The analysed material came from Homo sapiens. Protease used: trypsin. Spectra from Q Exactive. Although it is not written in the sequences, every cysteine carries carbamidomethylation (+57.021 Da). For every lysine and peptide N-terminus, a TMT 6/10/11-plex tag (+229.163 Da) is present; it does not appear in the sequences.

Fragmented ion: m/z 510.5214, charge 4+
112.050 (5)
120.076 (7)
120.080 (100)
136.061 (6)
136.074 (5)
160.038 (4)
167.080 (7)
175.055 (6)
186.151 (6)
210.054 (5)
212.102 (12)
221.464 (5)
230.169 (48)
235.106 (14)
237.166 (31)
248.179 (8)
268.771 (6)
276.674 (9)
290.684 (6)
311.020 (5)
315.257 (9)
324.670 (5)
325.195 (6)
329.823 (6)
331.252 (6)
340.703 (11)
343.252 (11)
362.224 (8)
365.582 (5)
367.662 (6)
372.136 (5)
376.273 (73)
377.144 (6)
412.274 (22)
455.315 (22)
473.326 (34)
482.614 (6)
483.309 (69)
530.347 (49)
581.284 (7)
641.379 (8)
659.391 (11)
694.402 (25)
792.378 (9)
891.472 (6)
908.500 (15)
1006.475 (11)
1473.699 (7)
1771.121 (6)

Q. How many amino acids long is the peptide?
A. Length: 14 residues.

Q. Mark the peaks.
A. y1 +K = 376.273 | y2 +P = 473.326 | y2^2 = 237.166 | y3 +G = 530.347 | y4 +E = 659.391 | b1 +I = 343.252 | b3 +S[Phospho]A = 581.284 | b5 +PN = 792.378 | b7 +VD = 1006.475 | y2-H2O = 455.315 | y4-H2O = 641.379 | b2-H3PO4 = 412.274 | b3-H3PO4 = 483.309 | b5-H3PO4 = 694.402 | b7-H3PO4 = 908.500 | a1 = 315.257 | internal-PN = 212.102 | internal-DFN = 377.144 | Imm-F = 120.080 | whole tag = 230.169

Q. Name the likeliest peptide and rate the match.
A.
  IS[Phospho]APNVDFNLEGPK (99%)